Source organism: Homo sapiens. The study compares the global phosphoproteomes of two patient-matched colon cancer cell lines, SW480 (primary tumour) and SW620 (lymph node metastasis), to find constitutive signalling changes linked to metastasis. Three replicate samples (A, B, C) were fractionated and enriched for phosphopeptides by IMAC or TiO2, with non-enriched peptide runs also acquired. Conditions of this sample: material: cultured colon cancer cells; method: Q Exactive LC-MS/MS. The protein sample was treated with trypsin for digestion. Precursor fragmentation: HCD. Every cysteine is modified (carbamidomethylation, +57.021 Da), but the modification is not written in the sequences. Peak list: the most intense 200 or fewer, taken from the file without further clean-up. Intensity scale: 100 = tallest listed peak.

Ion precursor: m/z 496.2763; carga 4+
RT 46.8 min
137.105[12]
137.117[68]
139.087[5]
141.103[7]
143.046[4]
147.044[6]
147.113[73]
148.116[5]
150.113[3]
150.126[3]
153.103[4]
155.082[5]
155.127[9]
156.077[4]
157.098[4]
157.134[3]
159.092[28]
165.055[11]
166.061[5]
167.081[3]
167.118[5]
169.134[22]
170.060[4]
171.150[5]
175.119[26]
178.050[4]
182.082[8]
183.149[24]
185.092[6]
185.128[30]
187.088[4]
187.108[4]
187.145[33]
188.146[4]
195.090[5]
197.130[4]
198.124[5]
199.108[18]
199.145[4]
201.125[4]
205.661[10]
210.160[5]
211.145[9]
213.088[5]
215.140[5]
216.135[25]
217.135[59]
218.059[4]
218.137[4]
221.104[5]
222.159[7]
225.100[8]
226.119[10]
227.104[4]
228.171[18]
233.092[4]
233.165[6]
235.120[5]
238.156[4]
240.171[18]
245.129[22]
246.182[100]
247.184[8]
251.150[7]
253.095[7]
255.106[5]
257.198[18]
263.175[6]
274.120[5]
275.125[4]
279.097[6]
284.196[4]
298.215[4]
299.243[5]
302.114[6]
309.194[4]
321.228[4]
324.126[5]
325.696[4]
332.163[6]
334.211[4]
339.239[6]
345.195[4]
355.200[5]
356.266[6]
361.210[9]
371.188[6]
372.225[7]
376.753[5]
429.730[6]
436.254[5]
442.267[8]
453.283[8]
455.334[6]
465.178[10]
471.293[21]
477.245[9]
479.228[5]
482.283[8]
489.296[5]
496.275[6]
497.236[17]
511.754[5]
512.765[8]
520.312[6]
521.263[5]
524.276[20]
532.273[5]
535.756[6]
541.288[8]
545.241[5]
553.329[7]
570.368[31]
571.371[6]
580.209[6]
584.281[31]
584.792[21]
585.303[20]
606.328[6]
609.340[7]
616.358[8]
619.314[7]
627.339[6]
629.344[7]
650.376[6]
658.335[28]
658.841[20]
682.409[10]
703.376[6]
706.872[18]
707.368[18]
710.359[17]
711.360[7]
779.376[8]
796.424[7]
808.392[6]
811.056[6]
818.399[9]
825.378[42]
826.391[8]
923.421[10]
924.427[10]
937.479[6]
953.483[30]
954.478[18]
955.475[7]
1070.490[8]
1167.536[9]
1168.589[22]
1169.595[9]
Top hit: KKVVDPFSKKDWYDVK
Confidence in the match: 99%
Modifications: none
Chemical formula: C94H144N22O25
Theoretical neutral mass: 1981.0673 Da
Matched intensity: 42%
Source protein: Small ribosomal subunit protein eS1 (RPS3A, P61247)
Residues: 19-34
Taxon: Homo sapiens
Order taken from the database: none
Marked peaks: 246.182 = y2, 147.113 = y1, 825.378 = y6, 570.368 = b5, 953.483 = y7, 159.092 = imm(W), 658.335 = y10 2+, 1168.589 = y9, 584.792 = y9 2+, 524.276 = y4, 658.841 = y10 2+ isotope, 707.368 = y11 2+ isotope, 228.171 = b4 2+, 257.198 = b2, 706.872 = y11 2+, 240.171 = b2-NH3, 954.478 = y7 isotope, 710.359 = y5, 465.178 = int DWY, 477.245 = y7 2+, 361.210 = y3, 1169.595 = y9 isotope, 442.267 = int KVVD, 247.184 = y2 isotope, 541.288 = y8 2+, 372.225 = int KKD, 553.329 = b5-NH3, 955.475 = y7 2nd isotope, 711.360 = y5 isotope, 455.334 = b4, 496.275 = p 4+, 339.239 = b3-NH3, 650.376 = b6-NH3, 356.266 = b3, 580.209 = int DWYD, 571.371 = b5 isotope, 703.376 = int PFSKKD, 332.163 = int PFS, 532.273 = y8-H2O 2+, 148.116 = y1 isotope, 334.211 = b6 2+, 325.696 = b6-NH3 2+